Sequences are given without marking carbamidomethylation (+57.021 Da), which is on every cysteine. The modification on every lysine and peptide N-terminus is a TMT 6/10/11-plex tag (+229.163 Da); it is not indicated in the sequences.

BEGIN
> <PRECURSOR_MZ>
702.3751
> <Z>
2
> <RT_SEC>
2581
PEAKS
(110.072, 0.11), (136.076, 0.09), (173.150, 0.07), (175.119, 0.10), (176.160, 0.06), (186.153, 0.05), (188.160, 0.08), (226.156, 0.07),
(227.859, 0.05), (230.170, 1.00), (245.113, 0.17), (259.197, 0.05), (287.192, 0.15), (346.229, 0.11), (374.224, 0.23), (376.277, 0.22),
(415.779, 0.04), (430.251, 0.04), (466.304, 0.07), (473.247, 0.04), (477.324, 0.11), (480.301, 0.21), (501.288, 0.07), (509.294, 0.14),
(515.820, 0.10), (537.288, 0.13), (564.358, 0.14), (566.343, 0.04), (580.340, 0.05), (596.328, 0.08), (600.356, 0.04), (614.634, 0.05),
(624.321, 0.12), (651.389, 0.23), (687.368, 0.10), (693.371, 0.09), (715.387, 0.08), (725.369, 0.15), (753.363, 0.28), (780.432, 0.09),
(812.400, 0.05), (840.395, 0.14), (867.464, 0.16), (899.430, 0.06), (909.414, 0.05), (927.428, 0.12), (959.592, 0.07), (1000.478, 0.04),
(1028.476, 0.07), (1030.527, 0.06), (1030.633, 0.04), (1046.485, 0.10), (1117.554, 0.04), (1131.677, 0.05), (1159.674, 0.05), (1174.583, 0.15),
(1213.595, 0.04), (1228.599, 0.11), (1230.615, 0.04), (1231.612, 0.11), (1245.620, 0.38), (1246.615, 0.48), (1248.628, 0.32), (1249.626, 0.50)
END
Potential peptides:
1. GSYSESSTK - almost certain
Chemical formula: C54[13C]8H100N12[15N]2O22
Error: +0.8 ppm
Bonds covered: 8 of 8
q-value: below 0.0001
Annotated peaks: {"376.277": "y1+", "477.324": "y2+", "564.358": "y3+", "651.389": "y4+", "780.432": "y5+", "867.464": "y6+", "1030.527": "y7+", "1117.554": "y8+", "287.192": "b1+", "374.224": "b2+", "537.288": "b3+", "624.321": "b4+", "753.363": "b5+", "840.395": "b6+", "927.428": "b7+", "1028.476": "b8+", "909.414": "b7-H2O+", "259.197": "a1+", "346.229": "a2+", "509.294": "a3+", "596.328": "a4+", "725.369": "a5+", "812.400": "a6+", "899.430": "a7+", "1000.478": "a8+", "693.371": "parent-H2O++", "136.076": "imm Y", "230.170": "tag ion"}

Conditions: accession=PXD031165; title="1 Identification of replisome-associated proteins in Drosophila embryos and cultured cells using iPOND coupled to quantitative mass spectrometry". Organism of origin: Drosophila melanogaster. Conditions of this sample: extract: iPOND streptavidin pull-down of EdU-labelled nascent chromatin; multiplexed conditions: EdU pulse and thymidine chase replicates. Protease used: trypsin. MS2 fragmentation method: HCD.